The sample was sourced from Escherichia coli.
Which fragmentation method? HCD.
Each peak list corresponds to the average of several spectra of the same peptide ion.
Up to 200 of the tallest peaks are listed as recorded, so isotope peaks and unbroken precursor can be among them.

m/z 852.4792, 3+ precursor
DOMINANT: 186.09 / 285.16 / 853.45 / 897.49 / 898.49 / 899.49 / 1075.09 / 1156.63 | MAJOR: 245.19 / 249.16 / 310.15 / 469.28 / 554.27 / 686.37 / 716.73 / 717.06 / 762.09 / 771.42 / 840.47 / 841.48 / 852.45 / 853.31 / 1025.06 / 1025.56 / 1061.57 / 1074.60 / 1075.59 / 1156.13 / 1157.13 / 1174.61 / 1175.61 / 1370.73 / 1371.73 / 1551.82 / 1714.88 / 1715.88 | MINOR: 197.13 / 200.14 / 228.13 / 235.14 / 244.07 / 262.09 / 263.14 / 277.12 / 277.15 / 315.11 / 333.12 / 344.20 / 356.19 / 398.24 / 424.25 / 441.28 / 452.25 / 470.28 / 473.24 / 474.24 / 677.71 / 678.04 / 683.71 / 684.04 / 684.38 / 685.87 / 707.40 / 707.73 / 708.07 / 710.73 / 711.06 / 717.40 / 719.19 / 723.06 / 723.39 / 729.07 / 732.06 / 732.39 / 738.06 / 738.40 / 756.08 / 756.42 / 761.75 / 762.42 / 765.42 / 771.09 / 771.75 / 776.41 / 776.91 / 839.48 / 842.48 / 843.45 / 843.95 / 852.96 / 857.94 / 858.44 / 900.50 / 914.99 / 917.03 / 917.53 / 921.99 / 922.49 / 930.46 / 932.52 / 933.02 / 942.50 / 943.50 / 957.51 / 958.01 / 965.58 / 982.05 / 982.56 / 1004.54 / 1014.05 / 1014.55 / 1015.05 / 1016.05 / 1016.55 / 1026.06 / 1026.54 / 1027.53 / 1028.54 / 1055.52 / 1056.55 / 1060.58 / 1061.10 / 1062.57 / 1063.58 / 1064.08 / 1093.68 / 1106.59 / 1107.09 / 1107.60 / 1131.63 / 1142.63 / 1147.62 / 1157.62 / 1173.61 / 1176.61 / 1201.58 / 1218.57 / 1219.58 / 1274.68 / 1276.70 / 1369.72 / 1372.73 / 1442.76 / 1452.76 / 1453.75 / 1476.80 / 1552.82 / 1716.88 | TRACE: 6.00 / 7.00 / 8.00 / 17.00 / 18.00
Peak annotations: 186.09 b2, 245.19 y2, 285.16 b3, 398.24 b4, 441.28 a5, 452.25 b5-NH3, 469.28 b5, 470.28 b5 M+1, 917.03 b17^2+, 917.53 b17^2+ M+1, 965.58 b10, 1025.06 b19^2+, 1025.56 b19^2+ M+1, 1026.06 b19^2+ M+2, 1074.60 b20^2+, 1075.09 b20^2+ M+1, 1075.59 b20^2+ M+2, 1093.68 b11, 1147.62 b21-NH3^2+, 1156.13 b21^2+, 1156.63 b21^2+ M+1, 1157.13 b21^2+ M+2, 1157.62 b21^2+ M+3
Peptide matches:
  GQVLAKPGTIKPHTKFESEVYIL: 90%
Formula: C119H191N29O33 | Calculated mass: 2554.4159 Da | Explained intensity: 25% | Cleavages seen: 10 of 22 | Order taken from the database: G1-Q2, K6-I10, P12-E17, S18-E19